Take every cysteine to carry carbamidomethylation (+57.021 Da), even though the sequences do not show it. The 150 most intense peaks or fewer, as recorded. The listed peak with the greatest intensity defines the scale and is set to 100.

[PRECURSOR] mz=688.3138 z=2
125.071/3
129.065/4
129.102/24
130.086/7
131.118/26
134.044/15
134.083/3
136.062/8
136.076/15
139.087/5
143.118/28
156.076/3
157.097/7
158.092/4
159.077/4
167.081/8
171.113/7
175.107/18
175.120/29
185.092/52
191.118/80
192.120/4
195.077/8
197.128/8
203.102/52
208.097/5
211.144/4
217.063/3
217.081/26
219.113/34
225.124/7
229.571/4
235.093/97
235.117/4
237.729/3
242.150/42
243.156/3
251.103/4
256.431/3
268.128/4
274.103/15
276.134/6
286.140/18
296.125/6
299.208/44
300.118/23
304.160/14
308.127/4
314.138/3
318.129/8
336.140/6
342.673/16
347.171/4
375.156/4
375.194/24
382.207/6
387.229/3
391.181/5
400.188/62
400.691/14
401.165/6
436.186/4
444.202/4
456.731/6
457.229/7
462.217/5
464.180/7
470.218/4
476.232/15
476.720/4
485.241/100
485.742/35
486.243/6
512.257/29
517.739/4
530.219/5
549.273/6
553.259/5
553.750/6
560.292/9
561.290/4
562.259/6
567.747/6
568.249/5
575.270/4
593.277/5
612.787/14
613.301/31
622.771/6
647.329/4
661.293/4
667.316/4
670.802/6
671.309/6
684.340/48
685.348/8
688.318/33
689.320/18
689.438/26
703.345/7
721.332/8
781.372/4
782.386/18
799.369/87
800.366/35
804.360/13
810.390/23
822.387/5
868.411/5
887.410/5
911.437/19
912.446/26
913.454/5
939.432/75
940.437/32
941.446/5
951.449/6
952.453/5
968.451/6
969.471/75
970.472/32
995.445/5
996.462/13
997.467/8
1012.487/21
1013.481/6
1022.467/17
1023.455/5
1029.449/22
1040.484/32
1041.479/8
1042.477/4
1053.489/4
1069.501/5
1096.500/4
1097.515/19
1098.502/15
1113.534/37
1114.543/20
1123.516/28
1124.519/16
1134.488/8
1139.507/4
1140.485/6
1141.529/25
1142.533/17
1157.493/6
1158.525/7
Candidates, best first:
1) AFQGRSYETTTD, 99%
Elemental formula: C58H86N16O23; Theoretical neutral mass: 1374.6052 Da; Precursor error: +5.7 ppm; Backbone bonds with an ion: 9 of 11; Protein's organism: Homo sapiens; Observed mass: 1374.613 Da; Termini: one end was not made by the enzyme; Order not fixed by the main ion series: A1-F2, G4-R5
Matched peaks: 235.093 -> y2; 191.118 -> a2; 939.432 -> b8; 1113.534 -> a10; 219.113 -> b2; 1040.484 -> b9; 940.437 -> b8 13C; 1123.516 -> b10-H2O; 217.081 -> y2-H2O; 1141.529 -> b10; 810.390 -> b7; 1029.449 -> y9; 1012.487 -> a9; 1114.543 -> a10 13C; 911.437 -> a8; 1022.467 -> b9-H2O; 1142.533 -> b10 13C; 1124.519 -> b10-H2O 13C; 136.076 -> immonium Y; 134.044 -> y1; 612.787 -> b11-H2O^2; 560.292 -> b5; 1041.479 -> b9 13C; 318.129 -> y3-H2O; 1140.485 -> y10-NH3; 562.259 -> b10-H2O^2; 336.140 -> y3; 941.446 -> b8 13C2; 1023.455 -> b9-NH3; 192.120 -> a2 13C; 470.218 -> b8^2; 1042.477 -> b9 13C2; 347.171 -> b3; 647.329 -> b6; 561.290 -> b5 13C

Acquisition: The origin of the sample is Homo sapiens. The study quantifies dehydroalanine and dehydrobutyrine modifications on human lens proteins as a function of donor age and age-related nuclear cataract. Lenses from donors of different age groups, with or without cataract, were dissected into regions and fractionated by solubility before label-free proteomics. Sample details: material: lens fiber cells; extract: urea-insoluble fraction; lens region: inner nucleus. Digest: trypsin. Instrument: Q Exactive (fragmentation by HCD).